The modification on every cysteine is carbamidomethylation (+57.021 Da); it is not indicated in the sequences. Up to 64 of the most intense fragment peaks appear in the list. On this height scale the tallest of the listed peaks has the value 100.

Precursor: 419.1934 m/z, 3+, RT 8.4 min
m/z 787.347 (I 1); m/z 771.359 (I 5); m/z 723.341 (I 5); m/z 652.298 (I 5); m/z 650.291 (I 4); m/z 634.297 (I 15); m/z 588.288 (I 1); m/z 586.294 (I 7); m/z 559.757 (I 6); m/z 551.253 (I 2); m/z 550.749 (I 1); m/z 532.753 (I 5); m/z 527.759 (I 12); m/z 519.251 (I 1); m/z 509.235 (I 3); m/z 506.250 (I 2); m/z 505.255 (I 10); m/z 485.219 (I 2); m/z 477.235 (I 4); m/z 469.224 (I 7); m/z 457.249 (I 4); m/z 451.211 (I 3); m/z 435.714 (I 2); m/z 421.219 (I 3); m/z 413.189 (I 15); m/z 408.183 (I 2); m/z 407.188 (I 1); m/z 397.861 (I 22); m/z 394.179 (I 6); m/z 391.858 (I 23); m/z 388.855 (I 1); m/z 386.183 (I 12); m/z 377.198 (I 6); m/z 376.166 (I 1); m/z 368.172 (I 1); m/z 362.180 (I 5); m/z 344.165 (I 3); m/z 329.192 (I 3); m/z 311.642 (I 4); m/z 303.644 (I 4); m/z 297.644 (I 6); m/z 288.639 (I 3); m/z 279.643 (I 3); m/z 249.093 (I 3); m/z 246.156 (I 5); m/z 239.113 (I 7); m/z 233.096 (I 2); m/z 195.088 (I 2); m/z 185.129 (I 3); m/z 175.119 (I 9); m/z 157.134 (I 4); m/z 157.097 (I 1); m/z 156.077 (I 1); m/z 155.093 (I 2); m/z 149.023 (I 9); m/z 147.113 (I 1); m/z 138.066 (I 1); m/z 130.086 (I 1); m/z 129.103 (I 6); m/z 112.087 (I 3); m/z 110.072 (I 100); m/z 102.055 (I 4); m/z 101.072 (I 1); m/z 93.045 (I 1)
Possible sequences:
1. HTM(ox)VHEQMAR	99%
PTMs: oxidation on M3 | Chemical formula: C50H82N18O16S2 | Calculated monoisotopic mass: 1254.5598 Da | Precursor mass error: -1.1 ppm | Share of listed intensity explained: 63% | Cleavages seen: 9 of 9 | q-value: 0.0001 | Neutral mass: 1254.558 Da | Order not shown by the fragments: none
Peak assignments:
101.07  immonium Q
102.06  immonium E
110.07  immonium H
112.09  immonium R-NH3
175.12  y1
239.11  b2
246.16  y2
311.64  b5(2+)
376.17  b6(2+)
377.20  y3
386.18  y6(2+)
397.86  precursor-CH4SO(3+)
413.19  precursor-H2O(3+)
421.22  b4-CH4SO
435.71  y7(2+)
477.24  y8-CH4SO(2+)
485.22  b4
505.26  y4
509.24  y8(2+)
527.76  y9-CH4SO(2+)
550.75  y9-H2O(2+)
551.25  y9-H2O(2+) iso1
559.76  y9(2+)
634.30  y5
771.36  y6

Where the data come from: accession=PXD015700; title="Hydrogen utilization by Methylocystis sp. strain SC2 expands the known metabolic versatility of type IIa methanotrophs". The origin of the sample is Methylocystis hydrogenophila. Cell pellets lysed by sonication in 2% sodium deoxycholate with TCEP at 95 °C, alkylated with iodoacetamide, digested with LysC and trypsin, SDC removed with TFA, C18 desalted; label-free LC-MS/MS on Q Exactive. The sample: strain: SC2; material: cells. The proteins had been digested by trypsin. Instrument for these spectra: Q Exactive.